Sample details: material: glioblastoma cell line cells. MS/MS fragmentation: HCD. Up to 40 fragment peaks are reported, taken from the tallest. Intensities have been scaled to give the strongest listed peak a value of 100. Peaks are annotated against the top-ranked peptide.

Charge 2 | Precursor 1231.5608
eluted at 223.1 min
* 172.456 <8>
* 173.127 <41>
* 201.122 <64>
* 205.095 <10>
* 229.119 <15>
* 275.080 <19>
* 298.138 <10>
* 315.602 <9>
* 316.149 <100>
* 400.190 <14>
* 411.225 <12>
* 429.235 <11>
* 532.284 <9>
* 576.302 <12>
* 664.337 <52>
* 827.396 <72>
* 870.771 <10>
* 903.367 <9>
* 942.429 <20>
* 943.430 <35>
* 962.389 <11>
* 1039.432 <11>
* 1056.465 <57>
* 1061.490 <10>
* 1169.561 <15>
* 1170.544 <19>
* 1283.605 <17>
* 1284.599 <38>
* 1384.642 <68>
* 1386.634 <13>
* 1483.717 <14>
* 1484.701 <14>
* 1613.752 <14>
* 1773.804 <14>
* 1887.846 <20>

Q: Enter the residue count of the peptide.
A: 20 amino acid residues.

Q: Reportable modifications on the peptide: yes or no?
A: Yes; carbamidomethylation on C7.

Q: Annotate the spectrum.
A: {"y5": 664.337, "y6 +Y": 827.396, "y7 +D": 942.429, "y8 +N": 1056.465, "y9 +L": 1169.561, "y10 +N": 1283.605, "y11 +T": 1384.642, "y12 +V": 1483.717, "b2 +SL": 201.122, "b3 +D": 316.149, "b4 +L": 429.235, "b5 +F": 576.302, "y8-NH3": 1039.432, "b3-H2O": 298.138, "b4-H2O": 411.225, "b8-NH3": 962.389, "a2": 173.127, "internal LD": 229.119, "internal NC(cam)": 275.080, "internal REN": 400.190}

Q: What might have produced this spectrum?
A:
  SLDLFNC(cam)EVTNLNDYRENVF (confidence 99%)

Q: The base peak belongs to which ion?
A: For m/z 316.149, the assignment is b3: the first 3 residues (SLD), charge 1+.

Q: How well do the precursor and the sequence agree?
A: Calc. m/z 1231.5683, error -6.1 ppm.

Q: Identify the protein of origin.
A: Acidic leucine-rich nuclear phosphoprotein 32 family member A (ANP32A, P39687), residues 117 to 136.

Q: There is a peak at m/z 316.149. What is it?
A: What appears at m/z 316.149 is b3, namely the first 3 residues (SLD), charge 1+.